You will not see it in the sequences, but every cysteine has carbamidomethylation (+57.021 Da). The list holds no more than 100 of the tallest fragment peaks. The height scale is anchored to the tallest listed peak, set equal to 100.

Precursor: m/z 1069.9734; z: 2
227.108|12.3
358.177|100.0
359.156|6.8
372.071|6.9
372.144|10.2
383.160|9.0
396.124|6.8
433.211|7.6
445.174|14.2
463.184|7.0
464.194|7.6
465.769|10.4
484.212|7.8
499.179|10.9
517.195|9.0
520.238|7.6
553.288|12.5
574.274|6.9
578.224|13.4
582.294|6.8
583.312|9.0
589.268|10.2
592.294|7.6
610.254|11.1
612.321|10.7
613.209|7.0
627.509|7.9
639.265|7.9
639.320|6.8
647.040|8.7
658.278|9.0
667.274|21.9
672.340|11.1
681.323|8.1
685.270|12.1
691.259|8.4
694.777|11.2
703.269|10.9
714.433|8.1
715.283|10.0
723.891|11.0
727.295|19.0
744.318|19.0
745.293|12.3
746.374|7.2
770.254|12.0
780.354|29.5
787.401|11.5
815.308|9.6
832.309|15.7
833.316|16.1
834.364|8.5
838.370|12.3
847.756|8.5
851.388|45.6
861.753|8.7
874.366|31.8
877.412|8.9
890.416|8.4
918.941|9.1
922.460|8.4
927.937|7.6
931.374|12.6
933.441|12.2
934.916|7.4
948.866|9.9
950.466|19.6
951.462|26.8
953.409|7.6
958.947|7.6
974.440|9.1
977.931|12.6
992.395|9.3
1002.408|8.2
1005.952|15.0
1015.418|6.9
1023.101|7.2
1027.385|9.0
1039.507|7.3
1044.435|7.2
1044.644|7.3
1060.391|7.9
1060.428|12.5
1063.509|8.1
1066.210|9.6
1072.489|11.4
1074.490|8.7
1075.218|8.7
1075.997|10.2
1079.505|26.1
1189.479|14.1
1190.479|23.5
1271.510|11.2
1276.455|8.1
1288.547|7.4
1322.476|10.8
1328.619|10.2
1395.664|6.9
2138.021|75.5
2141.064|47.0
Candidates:
* GFYPSDIAVEWESNGQPEN - 90%
Mods: none; Molecular formula: C95H131N23O34; Theoretical neutral mass: 2137.9229 Da; Precursor error: +4.4 ppm; Neutral mass: 2137.932 Da; Residues the ladder does not order: G1-D6, E12-S13, N14-Q16, P17-N19
Interpreted peaks: y3 (359.156), y6 (658.278), y8 (874.366), y9 (1060.428), y10 (1189.479), y11 (1288.547), b6 (667.274), b7 (780.354), b8 (851.388), b9 (950.466), b10 (1079.505), y7-H2O (727.295), y11-NH3 (1271.510)

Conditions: Protease for the digest: trypsin. Measured on Q Exactive.